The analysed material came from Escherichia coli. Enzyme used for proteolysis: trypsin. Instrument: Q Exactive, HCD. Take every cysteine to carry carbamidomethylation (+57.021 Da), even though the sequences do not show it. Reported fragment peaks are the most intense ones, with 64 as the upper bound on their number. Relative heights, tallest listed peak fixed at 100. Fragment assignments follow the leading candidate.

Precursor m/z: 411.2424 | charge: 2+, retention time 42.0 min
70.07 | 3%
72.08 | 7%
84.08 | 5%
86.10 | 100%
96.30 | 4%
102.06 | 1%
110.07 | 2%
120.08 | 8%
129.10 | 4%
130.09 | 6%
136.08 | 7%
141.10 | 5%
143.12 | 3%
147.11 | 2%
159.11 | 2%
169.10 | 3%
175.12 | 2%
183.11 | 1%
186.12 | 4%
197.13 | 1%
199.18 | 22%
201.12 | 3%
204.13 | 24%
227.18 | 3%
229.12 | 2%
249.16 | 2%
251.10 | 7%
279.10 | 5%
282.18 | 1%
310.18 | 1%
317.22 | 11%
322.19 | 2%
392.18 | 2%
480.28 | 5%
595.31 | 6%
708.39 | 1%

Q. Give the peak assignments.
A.
Imm-L/I	86.10
y3	317.22
Imm-Y	136.08
y1-NH3	130.09
Imm-K-NH3	84.08
y4	480.28
y1-H2O	129.10
a2	201.12
internal DLY	392.18
y1	147.11
b2	229.12
y6	708.39

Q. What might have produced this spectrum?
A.
- IDLYGIK (fairly confident, 90%)
- IDLYIGK (doubtful, 10%)

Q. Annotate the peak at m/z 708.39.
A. At m/z 708.39 the ion is y6, which denotes the last 6 residues (DLYGIK), charge 1+.